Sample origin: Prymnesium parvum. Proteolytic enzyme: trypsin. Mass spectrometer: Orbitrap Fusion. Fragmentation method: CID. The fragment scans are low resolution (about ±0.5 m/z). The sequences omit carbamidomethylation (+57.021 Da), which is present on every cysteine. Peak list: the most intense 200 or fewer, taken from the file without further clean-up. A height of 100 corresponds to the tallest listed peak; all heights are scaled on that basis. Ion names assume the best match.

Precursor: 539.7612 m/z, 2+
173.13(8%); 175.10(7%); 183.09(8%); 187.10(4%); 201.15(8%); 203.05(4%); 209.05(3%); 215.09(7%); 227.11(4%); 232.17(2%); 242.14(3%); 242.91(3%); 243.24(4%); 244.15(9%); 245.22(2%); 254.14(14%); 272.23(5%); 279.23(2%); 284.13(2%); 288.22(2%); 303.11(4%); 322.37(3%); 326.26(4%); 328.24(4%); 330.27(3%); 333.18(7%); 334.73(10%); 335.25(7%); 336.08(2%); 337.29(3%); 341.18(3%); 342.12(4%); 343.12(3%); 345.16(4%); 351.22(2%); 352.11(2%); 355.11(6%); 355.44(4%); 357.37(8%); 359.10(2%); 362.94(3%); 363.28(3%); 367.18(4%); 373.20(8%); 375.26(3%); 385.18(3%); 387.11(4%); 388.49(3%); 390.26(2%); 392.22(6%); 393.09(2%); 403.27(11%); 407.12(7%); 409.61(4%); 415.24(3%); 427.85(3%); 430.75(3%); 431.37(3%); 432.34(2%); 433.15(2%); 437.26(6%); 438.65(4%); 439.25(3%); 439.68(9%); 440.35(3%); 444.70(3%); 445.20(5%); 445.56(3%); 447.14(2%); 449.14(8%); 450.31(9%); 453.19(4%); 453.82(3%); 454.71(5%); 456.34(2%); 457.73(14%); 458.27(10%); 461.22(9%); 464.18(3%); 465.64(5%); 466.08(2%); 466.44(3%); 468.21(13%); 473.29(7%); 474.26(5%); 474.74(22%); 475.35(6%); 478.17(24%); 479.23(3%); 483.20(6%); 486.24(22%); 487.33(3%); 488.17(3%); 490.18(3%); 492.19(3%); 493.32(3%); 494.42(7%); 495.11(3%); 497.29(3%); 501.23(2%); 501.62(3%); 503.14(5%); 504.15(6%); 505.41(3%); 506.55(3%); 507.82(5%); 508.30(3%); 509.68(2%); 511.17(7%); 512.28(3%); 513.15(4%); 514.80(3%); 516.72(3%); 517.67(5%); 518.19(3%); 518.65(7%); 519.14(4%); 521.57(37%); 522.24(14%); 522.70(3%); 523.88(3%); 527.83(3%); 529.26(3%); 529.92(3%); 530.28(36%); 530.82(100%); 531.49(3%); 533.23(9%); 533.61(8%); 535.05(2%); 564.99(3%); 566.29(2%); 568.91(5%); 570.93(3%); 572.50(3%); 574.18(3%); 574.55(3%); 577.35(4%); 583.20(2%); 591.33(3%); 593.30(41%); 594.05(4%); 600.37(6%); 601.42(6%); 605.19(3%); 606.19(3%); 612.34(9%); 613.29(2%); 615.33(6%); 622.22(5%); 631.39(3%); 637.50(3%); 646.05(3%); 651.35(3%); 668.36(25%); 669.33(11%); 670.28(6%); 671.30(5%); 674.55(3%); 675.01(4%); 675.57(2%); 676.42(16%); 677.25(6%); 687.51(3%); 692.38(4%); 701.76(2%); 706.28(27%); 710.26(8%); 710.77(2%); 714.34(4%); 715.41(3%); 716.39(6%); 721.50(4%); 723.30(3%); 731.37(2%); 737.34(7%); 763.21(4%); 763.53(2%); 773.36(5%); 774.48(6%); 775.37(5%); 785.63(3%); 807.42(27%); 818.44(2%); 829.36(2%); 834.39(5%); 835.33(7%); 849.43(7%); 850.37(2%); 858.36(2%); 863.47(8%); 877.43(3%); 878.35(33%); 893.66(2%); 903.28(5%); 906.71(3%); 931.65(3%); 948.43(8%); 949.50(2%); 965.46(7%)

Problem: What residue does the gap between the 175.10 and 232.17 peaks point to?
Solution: Subtraction gives 57.07, which matches the residue mass of glycine (G) (57.02).

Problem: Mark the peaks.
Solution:
175.10	y1 +R
232.17	y2 +G
478.17	y4 +DM
593.30	y5 +D
706.28	y6 +L
807.42	y7 +T
878.35	y8 +A
439.68	y8(2+)
373.20	b4
486.24	b5 +L
461.22	y4-NH3
183.09	b2-H2O
254.14	b3-H2O
355.11	b4-H2O
468.21	b5-H2O
829.36	b8-H2O
173.13	a2
244.15	a3
458.27	a5
530.82	parent-H2O(2+)
479.23	y4 13C
487.33	b5 13C

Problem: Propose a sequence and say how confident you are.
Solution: LSATLDDMGR
P(correct): 0.99
Other contenders: none

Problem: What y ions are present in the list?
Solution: y1, y2, y4, y5, y6, y7 and y8.

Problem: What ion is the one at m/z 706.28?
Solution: m/z 706.28 is due to y6, that is, the last 6 residues (LDDMGR), charge 1+.